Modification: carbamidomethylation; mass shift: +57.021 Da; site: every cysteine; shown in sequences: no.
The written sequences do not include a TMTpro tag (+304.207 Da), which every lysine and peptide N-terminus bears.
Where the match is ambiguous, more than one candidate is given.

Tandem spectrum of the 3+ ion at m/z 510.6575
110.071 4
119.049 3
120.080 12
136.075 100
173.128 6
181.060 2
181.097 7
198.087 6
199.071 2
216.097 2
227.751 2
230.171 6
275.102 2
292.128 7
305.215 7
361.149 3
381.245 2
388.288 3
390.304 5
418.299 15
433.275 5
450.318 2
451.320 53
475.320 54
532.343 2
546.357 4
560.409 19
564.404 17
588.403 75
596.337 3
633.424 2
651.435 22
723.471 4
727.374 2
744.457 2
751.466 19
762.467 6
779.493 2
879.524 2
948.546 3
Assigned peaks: y1 +K = 451.32, y2 +L = 564.40, y3 +S = 651.44, y4 +Q = 779.49, b1 +I = 418.30, b2 +G = 475.32, b3 +I = 588.40, b4 +Y = 751.47, b5 +Q = 879.52, y3-H2O = 633.42, y4-NH3 = 762.47, y4-H2O^2+ = 381.25, b6-H2O = 948.55, a1 = 390.30, a3 = 560.41, a4 = 723.47, internal QS-H2O = 198.09, internal QS = 216.10, internal YQ = 292.13, immonium Y = 136.08, whole tag = 305.22
Call: IGIYQSLK (99%)
PTMs: only the fixed ones | Precursor mass error: +2.1 ppm | Share of listed intensity explained: 85% | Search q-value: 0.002 | Organism: Homo sapiens | Neutral mass: 1528.951 Da

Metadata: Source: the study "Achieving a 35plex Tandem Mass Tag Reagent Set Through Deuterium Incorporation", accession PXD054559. Sample origin: Homo sapiens. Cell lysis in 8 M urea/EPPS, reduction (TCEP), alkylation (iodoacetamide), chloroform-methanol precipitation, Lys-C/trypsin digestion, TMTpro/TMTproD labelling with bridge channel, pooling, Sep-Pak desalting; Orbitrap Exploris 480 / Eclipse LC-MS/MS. Sample conditions: material: cells. Proteins were proteolysed with trypsin. The peptide ions were fragmented by HCD.